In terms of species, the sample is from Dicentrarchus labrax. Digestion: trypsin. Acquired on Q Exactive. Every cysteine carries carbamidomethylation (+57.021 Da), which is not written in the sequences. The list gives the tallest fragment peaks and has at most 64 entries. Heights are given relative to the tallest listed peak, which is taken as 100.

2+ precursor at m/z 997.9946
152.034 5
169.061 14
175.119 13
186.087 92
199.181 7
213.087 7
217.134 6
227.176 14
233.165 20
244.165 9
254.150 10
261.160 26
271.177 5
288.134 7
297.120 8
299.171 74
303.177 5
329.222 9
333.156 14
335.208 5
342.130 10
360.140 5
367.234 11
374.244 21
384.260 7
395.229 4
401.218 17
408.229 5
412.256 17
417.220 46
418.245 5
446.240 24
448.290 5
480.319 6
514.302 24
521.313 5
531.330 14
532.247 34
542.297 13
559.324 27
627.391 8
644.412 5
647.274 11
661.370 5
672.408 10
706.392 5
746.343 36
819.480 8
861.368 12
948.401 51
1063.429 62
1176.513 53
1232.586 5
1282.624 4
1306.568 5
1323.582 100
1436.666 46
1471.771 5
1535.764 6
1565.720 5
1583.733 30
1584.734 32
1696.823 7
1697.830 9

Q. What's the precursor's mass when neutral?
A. It is 1993.975 Da, since (m/z − 1.00728) × 2 gives that value.

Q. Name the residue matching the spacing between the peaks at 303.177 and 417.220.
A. Spacing 114.043 -> asparagine (N), residue mass 114.043.

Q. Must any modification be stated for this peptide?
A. Nope.

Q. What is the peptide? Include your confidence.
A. GQILFIFIDSDVDDNQR
Match probability: 0.99

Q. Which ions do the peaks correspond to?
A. 169.061 (b2-NH3); 175.119 (y1); 186.087 (b2); 199.181 (int IL-CO); 227.176 (int IL); 233.165 (int LF-CO); 261.160 (int LF); 271.177 (a3); 299.171 (b3); 303.177 (y2); 374.244 (int ILF); 384.260 (a4); 395.229 (b4-NH3); 408.229 (int FIF); 412.256 (b4); 417.220 (y3); 521.313 (int LFIF); 531.330 (a5); 532.247 (y4); 542.297 (b5-NH3); 559.324 (b5); 644.412 (a6); 647.274 (y5); 672.408 (b6); 746.343 (y6); 819.480 (b7); 861.368 (y7); 948.401 (y8); 1063.429 (y9); 1176.513 (y10); 1323.582 (y11); 1436.666 (y12); 1565.720 (y13-H2O); 1583.733 (y13); 1584.734 (y13 M+1); 1696.823 (y14); 1697.830 (y14 M+1)

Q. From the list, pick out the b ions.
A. b2, b3, b4, b5, b6 and b7.

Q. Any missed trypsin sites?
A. Missed sites: 0.

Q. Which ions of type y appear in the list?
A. y1, y2, y3, y4, y5, y6, y7, y8, y9, y10, y11, y12, y13 and y14.